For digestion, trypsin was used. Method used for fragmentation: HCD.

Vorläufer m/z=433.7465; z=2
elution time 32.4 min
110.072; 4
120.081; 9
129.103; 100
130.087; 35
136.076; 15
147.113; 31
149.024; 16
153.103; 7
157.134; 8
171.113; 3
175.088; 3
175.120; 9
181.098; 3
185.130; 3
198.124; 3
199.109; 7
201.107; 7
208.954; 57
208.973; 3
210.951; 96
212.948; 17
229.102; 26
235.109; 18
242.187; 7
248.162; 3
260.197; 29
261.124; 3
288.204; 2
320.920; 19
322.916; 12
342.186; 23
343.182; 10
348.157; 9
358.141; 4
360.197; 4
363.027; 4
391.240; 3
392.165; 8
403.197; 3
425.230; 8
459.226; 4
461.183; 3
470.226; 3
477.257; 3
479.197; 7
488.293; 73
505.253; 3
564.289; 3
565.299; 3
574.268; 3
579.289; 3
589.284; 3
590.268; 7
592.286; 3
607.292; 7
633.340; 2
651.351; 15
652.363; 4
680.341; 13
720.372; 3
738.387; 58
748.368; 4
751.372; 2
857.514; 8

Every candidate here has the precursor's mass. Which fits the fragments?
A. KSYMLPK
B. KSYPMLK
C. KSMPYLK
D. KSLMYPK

Choose B, KSYPMLK.

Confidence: high
Matched peaks:
129.103: y1-H2O+
130.087: y1-NH3+
136.076: Y immonium
147.113: y1+
198.124: b2-H2O+
199.109: b2-NH3+
242.187: y2-H2O+
260.197: y2+
342.186: int PML
348.157: int SYP
391.240: y3+
392.165: int YPM
425.230: precursor-NH3++
459.226: b4-NH3+
479.197: int SYPM
488.293: y4+
589.284: b5-H2O+
590.268: b5-NH3+
607.292: b5+
651.351: y5+
720.372: b6+
738.387: y6+